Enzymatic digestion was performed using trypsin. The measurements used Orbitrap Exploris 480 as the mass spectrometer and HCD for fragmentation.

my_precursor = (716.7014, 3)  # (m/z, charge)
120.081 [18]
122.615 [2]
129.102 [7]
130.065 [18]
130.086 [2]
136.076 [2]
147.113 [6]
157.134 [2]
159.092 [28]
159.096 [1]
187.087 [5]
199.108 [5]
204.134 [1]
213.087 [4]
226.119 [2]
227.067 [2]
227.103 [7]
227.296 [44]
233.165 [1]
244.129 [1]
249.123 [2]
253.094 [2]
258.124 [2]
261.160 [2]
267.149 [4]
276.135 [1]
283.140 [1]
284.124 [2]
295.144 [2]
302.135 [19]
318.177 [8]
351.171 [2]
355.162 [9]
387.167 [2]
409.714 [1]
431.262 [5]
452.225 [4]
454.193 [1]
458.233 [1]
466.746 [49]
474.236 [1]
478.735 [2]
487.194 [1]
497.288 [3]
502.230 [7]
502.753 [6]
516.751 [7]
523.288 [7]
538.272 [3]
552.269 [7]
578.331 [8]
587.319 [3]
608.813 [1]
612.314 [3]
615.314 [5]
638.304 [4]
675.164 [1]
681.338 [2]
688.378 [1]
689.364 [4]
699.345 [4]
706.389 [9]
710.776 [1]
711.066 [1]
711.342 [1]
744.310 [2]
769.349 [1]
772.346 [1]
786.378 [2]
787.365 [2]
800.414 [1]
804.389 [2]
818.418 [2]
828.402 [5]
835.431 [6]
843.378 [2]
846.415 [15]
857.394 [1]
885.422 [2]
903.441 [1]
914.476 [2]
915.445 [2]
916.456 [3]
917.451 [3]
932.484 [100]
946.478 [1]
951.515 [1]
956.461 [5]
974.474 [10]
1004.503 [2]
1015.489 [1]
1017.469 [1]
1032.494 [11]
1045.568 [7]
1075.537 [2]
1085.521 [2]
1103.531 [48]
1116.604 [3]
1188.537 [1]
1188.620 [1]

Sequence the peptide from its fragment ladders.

Precursor m/z 716.7014 at 3+ works out to 2147.082 Da neutral mass.

Reading the y ions from the C-terminus, with water plus a proton (19.018) as the start:
y1 147.113: +128.095 = K
y3 318.177: +171.064 = maybe G + N; order not shown
y4 431.262: +113.085 = L/I
y5 578.331: +147.069 = F
y6 706.389: +128.058 = Q
y7 835.431: +129.042 = E
y8 932.484: +97.053 = P
y9 1045.568: +113.084 = L/I
y10 1116.604: +71.036 = A
Beyond the last y ion, up to the whole peptide (MH+): 1031.49 = a stretch of undetermined residues

The b-ion series, read from the N-terminus, with a start of 1.007 (one proton):
b2 261.160: +260.153 = maybe F + L/I; order not shown
b4 497.288: +236.128 = maybe H + V; order not shown
b5 612.314: +115.026 = D
b6 699.345: +87.031 = S
b7 846.415: +147.070 = F
b8 1032.494: +186.079 = W
b9 1103.531: +71.037 = A

Result: <gap 260.153><gap 236.128>DSFWALPEQFL<gap 171.064>K, incomplete where a mass is shown. Mass does not tell L from I, so L stands for either.

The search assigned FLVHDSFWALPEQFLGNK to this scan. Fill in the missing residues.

260.153 = FL (calculated 260.152)
236.128 = VH (calculated 236.127)
171.064 = GN (calculated 171.064)
Total: 2147.084 Da calculated, 2147.082 Da from the precursor.

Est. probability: 0.99
Fragment annotation:
* 147.113 = y1
* 318.177 = y3
* 431.262 = y4
* 578.331 = y5
* 706.389 = y6
* 835.431 = y7
* 932.484 = y8
* 466.746 = y8^2
* 1045.568 = y9
* 523.288 = y9^2
* 1116.604 = y10
* 261.160 = b2
* 497.288 = b4
* 612.314 = b5
* 699.345 = b6
* 846.415 = b7
* 1032.494 = b8
* 516.751 = b8^2
* 1103.531 = b9
* 552.269 = b9^2
* 608.813 = b10^2
* 129.102 = y1-H2O
* 130.086 = y1-NH3
* 244.129 = y2-NH3
* 689.364 = y6-NH3
* 914.476 = y8-H2O
* 458.233 = y8-NH3^2
* 681.338 = b6-H2O
* 828.402 = b7-H2O
* 1085.521 = b9-H2O
* 233.165 = a2
* 818.418 = a7
* 1004.503 = a8
* 1075.537 = a9
* 199.108 = int PE-CO
* 227.103 = int PE
* 253.094 = int HD
* 258.124 = int WA
* 276.135 = int QF
* 355.162 = int PEQ
* 487.194 = int HDSF
* 502.230 = int PEQF
* 615.314 = int PEQFL
* 120.081 = imm. F
* 159.092 = imm. W